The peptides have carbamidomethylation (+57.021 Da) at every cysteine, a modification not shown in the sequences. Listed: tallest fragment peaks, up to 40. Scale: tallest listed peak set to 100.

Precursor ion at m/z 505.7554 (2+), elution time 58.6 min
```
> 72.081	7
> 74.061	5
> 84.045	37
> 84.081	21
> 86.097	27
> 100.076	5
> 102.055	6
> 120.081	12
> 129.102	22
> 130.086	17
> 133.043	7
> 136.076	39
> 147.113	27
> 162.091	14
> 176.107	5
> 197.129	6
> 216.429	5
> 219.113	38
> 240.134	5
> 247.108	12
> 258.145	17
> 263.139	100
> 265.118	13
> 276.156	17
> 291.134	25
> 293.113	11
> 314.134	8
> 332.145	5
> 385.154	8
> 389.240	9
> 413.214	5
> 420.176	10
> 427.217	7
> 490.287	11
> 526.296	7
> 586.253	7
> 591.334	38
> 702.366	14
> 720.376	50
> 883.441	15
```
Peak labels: 263.14 = a2, 720.38 = y6, 136.08 = imm. Y, 591.33 = y5, 84.05 = imm. E-H2O, 86.10 = imm. L/I, 147.11 = y1, 291.13 = b2, 129.10 = y1-H2O, 84.08 = imm. K-NH3, 276.16 = y2, 130.09 = y1-NH3, 258.15 = y2-H2O, 883.44 = y7, 702.37 = y6-H2O, 265.12 = int YE-CO, 293.11 = int YE, 490.29 = y4, 420.18 = b3, 389.24 = y3, 314.13 = int ETT-H2O, 102.06 = imm. E, 332.15 = int ETT, 74.06 = imm. T, 100.08 = a1
Top candidate: (+26.02)-TYETTLEK (good, 85%)
PTMs: an acetaldehyde adduct on the N-terminus
Theoretical neutral mass: 1009.4968 Da
Error: -0.5 ppm
Share of listed intensity explained: 79%
Bond coverage: 7 of 7
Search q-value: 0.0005
From protein: Albumin (ALB, P02768)
Protein positions: 376-383
Species: Homo sapiens
Measured neutral mass: 1009.496 Da
Residues whose order the peaks leave open: none

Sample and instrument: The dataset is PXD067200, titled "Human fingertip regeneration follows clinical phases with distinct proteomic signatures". The biological material was derived from Homo sapiens. Sample details: material: wound fluid; clinical group: fingertip amputation wound; treatment: silicone finger cap. Proteolysis: trypsin. The spectra were recorded on Q Exactive HF.